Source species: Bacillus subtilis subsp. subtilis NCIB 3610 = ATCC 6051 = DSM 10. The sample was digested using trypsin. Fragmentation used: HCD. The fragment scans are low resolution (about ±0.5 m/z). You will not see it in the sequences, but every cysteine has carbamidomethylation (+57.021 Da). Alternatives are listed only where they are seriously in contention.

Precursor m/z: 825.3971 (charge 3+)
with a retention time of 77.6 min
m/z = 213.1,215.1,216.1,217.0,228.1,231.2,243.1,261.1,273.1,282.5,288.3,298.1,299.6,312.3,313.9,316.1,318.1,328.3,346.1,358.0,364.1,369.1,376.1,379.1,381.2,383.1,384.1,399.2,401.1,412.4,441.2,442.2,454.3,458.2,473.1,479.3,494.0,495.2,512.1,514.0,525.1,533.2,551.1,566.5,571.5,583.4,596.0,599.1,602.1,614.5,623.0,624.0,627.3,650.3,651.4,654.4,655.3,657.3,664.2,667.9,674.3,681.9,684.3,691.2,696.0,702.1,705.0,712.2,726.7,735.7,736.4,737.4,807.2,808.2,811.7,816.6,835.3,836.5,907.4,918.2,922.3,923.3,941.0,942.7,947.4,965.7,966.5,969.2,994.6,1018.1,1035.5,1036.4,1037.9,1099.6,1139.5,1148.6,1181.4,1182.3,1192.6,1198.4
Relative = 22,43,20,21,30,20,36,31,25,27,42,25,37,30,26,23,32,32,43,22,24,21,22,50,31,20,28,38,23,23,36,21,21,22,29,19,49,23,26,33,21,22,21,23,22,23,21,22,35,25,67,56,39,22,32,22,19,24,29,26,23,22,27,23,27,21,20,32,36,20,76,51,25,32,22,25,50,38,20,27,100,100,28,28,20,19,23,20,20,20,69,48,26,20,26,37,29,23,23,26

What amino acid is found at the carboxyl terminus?
K (lysine).

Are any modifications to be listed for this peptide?
No modifications to list.

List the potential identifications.
TNGMTLTEEGYELLSVLEDTMK (high, 99%)

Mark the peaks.
273.1 [b3], 379.1 [y3], 494.0 [y4], 599.1 [b11^2], 623.0 [y5], 736.4 [y6], 835.3 [y7], 922.3 [y8], 1035.5 [y9], 1036.4 [y9 13C], 1148.6 [y10]

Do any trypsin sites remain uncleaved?
No missed cleavages.